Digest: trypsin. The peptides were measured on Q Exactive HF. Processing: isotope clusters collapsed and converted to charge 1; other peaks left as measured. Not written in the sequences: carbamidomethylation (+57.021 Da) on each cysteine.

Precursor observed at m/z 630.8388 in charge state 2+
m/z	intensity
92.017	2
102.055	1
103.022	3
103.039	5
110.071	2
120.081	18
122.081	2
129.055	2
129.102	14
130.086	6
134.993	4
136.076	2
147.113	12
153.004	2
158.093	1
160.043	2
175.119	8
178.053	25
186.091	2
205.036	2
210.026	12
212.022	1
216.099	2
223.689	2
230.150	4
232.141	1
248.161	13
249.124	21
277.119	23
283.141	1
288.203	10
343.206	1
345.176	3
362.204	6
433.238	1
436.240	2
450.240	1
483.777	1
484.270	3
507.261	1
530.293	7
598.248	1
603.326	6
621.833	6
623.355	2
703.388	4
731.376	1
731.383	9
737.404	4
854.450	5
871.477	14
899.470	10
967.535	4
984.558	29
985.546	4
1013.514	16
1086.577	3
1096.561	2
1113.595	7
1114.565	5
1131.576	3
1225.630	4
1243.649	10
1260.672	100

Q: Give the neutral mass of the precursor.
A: 1259.663 Da, i.e. (m/z − 1.00728) × 2.

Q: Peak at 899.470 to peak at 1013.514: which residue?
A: Delta = 114.044; match: asparagine (N) (residue mass 114.043).

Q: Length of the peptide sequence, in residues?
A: It contains 11 residues.

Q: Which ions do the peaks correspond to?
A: 102.055 [immonium E], 120.081 [immonium F], 129.102 [y(1)-H2O], 130.086 [y(1)-NH3], 147.113 [y(1)], 216.099 [internal NT], 230.150 [y(2)-H2O], 248.161 [y(2)], 249.124 [a(2)], 277.119 [b(2)], 283.141 [internal PAN], 345.176 [y(3)-NH3], 362.204 [y(3)], 433.238 [y(4)], 436.240 [y(8) 2+], 450.240 [b(8) 2+], 483.777 [y(9)-H2O 2+], 484.270 [y(9)-NH3 2+], 507.261 [b(9) 2+], 530.293 [y(5)], 603.326 [b(5)], 621.833 [parent-H2O 2+], 703.388 [a(6)], 731.383 [b(6)], 854.450 [y(8)-NH3], 871.477 [y(8)], 899.470 [b(8)], 967.535 [y(9)-NH3], 984.558 [y(9)], 1013.514 [b(9)], 1096.561 [b(10)-H2O], 1113.595 [y(10)], 1114.565 [b(10)], 1260.672 [parent]

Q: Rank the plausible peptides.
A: FELGRQPANTK (prob. 99%)

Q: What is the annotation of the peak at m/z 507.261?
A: mz=507.261; ion=b(9) 2+; description=the first 9 residues (FELGRQPAN), charge 2+

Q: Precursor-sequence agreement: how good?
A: Taking 630.8384 as the calculated m/z, the error equals +0.6 ppm.

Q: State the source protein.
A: Small ribosomal subunit protein eS8A (RPS8A, P0CX39, Saccharomyces cerevisiae), residues 27 to 37.